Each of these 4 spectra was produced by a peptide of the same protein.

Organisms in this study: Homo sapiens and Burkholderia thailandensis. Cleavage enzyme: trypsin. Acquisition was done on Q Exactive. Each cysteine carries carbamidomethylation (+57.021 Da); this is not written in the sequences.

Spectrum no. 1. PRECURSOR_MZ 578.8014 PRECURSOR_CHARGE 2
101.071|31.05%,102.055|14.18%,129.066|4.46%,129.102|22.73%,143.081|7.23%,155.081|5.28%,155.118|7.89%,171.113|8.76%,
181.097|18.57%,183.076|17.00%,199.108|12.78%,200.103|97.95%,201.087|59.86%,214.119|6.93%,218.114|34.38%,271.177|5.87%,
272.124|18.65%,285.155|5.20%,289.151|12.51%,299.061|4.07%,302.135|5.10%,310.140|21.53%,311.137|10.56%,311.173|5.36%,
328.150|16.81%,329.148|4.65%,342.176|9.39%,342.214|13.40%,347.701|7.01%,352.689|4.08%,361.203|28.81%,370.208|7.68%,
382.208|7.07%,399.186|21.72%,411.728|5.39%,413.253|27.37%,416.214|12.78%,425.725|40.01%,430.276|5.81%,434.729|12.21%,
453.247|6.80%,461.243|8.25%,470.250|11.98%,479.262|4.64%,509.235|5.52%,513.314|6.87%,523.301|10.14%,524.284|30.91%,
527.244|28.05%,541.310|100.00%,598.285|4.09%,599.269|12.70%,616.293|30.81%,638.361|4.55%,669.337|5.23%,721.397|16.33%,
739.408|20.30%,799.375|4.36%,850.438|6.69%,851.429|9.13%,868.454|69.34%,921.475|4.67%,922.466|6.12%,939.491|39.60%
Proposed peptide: KAAAAQPTEAQA (very strong)
Ion assignments:
| m/z | ion |
|---|---|
| 101.071 | Imm-Q |
| 102.055 | Imm-E |
| 143.081 | int AA |
| 171.113 | int PT-CO |
| 181.097 | int PT-H2O |
| 199.108 | int PT |
| 200.103 | y2-H2O |
| 201.087 | y2-NH3 |
| 214.119 | int AAA |
| 218.114 | y2 |
| 271.177 | b3 |
| 272.124 | y3-NH3 |
| 285.155 | int AAAA |
| 289.151 | y3 |
| 302.135 | int TEA |
| 310.140 | int PTE-H2O |
| 311.137 | int EAQ-H2O |
| 311.173 | b7-NH3(2+) |
| 328.150 | int PTE |
| 329.148 | int EAQ |
| 342.176 | int AAAQ |
| 342.214 | b4 |
| 361.203 | b8-H2O(2+) |
| 370.208 | b8(2+) |
| 399.186 | int PTEA |
| 413.253 | b5 |
| 425.725 | b9-H2O(2+) |
| 434.729 | b9(2+) |
| 461.243 | b10-H2O(2+) |
| 470.250 | b10(2+) |
| 513.314 | a6 |
| 523.301 | b6-H2O |
| 524.284 | b6-NH3 |
| 527.244 | int PTEAQ |
| 541.310 | b6 |
| 598.285 | y6-H2O |
| 599.269 | y6-NH3 |
| 616.293 | y6 |
| 638.361 | b7 |
| 721.397 | b8-H2O |
| 739.408 | b8 |
| 850.438 | b9-H2O |
| 851.429 | b9-NH3 |
| 868.454 | b9 |
| 921.475 | b10-H2O |
| 922.466 | b10-NH3 |
| 939.491 | b10 |

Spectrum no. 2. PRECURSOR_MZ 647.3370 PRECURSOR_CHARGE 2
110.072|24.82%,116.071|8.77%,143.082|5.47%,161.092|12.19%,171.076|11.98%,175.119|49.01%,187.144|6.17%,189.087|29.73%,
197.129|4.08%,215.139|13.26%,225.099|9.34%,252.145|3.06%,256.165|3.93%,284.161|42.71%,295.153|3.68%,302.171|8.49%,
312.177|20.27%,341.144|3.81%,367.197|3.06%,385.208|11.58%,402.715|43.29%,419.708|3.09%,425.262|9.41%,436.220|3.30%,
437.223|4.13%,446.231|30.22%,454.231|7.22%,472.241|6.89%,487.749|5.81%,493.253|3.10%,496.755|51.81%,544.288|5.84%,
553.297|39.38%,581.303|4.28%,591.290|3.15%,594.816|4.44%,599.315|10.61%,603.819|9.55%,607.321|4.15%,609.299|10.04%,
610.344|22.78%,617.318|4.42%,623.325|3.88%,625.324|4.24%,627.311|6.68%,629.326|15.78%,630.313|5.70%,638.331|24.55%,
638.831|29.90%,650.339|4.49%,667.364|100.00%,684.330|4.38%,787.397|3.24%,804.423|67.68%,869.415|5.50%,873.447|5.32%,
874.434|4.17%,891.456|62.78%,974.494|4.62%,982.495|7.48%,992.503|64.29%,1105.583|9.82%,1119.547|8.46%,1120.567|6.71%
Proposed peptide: STITSHGGQIHR (very strong)
Ion assignments:
| m/z | ion |
|---|---|
| 110.072 | Imm-H |
| 161.092 | a2 |
| 171.076 | b2-H2O |
| 175.119 | y1 |
| 187.144 | int TI-CO |
| 189.087 | b2 |
| 197.129 | int TI-H2O |
| 215.139 | int TI |
| 225.099 | int SH |
| 284.161 | b3-H2O |
| 295.153 | y2-NH3 |
| 302.171 | b3 |
| 312.177 | y2 |
| 385.208 | b4-H2O |
| 402.715 | y7(2+) |
| 425.262 | y3 |
| 437.223 | y8-H2O(2+) |
| 446.231 | y8(2+) |
| 472.241 | b5-H2O |
| 487.749 | y9-H2O(2+) |
| 496.755 | y9(2+) |
| 544.288 | y10-H2O(2+) |
| 553.297 | y10(2+) |
| 594.816 | y11-H2O(2+) |
| 599.315 | a6 |
| 603.819 | y11(2+) |
| 609.299 | b6-H2O |
| 610.344 | y5 |
| 627.311 | b6 |
| 638.331 | p-H2O(2+) |
| 638.831 | p-H2O(2+) isotope |
| 650.339 | y6-NH3 |
| 667.364 | y6 |
| 684.330 | b7 |
| 787.397 | y7-NH3 |
| 804.423 | y7 |
| 869.415 | b9 |
| 873.447 | y8-H2O |
| 874.434 | y8-NH3 |
| 891.456 | y8 |
| 974.494 | y9-H2O |
| 982.495 | b10 |
| 992.503 | y9 |
| 1105.583 | y10 |
| 1119.547 | b11 |

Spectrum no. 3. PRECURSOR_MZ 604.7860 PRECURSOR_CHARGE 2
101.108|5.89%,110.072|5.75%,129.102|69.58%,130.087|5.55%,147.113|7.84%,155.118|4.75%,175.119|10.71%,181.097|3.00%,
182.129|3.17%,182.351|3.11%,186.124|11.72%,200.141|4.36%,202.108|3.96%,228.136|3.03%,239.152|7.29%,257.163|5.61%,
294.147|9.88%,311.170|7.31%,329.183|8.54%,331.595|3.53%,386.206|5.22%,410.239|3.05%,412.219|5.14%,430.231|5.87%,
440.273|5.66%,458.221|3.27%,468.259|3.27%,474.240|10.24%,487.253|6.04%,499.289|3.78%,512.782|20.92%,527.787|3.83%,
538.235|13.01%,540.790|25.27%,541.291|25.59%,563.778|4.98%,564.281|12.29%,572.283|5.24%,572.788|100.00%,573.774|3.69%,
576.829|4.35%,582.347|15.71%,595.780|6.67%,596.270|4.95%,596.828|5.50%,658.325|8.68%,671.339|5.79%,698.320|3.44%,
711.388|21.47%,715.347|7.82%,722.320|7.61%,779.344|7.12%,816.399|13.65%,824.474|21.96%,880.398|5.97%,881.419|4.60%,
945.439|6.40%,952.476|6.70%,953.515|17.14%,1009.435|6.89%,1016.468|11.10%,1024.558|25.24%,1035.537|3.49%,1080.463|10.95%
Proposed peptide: KAETGPSPM(+15.99)M(+15.99)K (very strong)
Ion assignments:
| m/z | ion |
|---|---|
| 101.108 | a1 |
| 129.102 | y1-H2O |
| 130.087 | y1-NH3 |
| 147.113 | y1 |
| 182.129 | b2-H2O |
| 200.141 | b2 |
| 294.147 | y2 |
| 311.170 | b3-H2O |
| 329.183 | b3 |
| 412.219 | b4-H2O |
| 430.231 | b4 |
| 458.221 | b9(2+) |
| 474.240 | y4-CH4SO |
| 487.253 | b5 |
| 538.235 | y4 |
| 572.788 | p-CH4SO(2+) |
| 595.780 | p-H2O(2+) |
| 596.270 | p-NH3(2+) |
| 658.325 | y6-CH4SO |
| 671.339 | b7 |
| 715.347 | y7-CH4SO |
| 722.320 | y6 |
| 779.344 | y7 |
| 816.399 | y8-CH4SO |
| 880.398 | y8 |
| 945.439 | y9-CH4SO |
| 1009.435 | y9 |
| 1016.468 | y10-CH4SO |
| 1080.463 | y10 |

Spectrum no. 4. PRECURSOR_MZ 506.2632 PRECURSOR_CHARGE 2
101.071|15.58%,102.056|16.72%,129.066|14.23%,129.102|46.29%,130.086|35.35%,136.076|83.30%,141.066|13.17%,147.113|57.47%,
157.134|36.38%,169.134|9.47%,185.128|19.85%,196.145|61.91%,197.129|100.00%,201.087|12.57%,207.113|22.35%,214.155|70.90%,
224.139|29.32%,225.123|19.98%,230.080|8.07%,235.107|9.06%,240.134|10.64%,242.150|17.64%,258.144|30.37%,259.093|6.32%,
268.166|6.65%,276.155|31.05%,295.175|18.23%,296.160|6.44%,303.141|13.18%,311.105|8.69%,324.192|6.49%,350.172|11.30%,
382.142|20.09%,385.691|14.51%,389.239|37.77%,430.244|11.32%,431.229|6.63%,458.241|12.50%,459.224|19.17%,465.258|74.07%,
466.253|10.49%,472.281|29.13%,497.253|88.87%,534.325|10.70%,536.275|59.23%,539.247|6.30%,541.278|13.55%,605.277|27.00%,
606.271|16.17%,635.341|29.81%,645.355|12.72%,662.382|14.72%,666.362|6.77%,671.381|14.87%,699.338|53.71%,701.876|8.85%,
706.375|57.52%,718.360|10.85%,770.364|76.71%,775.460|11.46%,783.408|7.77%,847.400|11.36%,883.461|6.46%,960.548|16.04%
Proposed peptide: QLAYM(+15.99)IEK (very strong)
Ion assignments:
| m/z | ion |
|---|---|
| 101.071 | a1 |
| 102.056 | Imm-E |
| 129.102 | y1-H2O |
| 130.086 | y1-NH3 |
| 136.076 | Imm-Y |
| 147.113 | y1 |
| 157.134 | int LA-CO |
| 185.128 | int LA |
| 207.113 | int AY-CO |
| 214.155 | a2 |
| 224.139 | b2-H2O |
| 225.123 | b2-NH3 |
| 235.107 | int AY |
| 242.150 | b2 |
| 258.144 | y2-H2O |
| 276.155 | y2 |
| 295.175 | b3-H2O |
| 296.160 | b3-NH3 |
| 311.105 | int YM(+15.99) |
| 350.172 | y5(2+) |
| 382.142 | int AYM(+15.99) |
| 385.691 | y6(2+) |
| 389.239 | y3 |
| 458.241 | b4-H2O |
| 459.224 | b4-NH3 |
| 497.253 | p-H2O(2+) |
| 536.275 | y4 |
| 605.277 | b5-H2O |
| 635.341 | y5-CH4SO |
| 699.338 | y5 |
| 706.375 | y6-CH4SO |
| 718.360 | b6-H2O |
| 847.400 | b7-H2O |
| 883.461 | y7 |

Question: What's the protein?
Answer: Small ribosomal subunit protein bS6 (rpsF, Q2SWJ9, Burkholderia thailandensis).

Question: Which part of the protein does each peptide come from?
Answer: STITSHGGQIHR (27-38), QLAYMIEK (46-53), KAETGPSPMMK (94-104), KAAAAQPTEAQA (113-124).

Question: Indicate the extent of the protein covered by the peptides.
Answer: 43/124 residues (35%).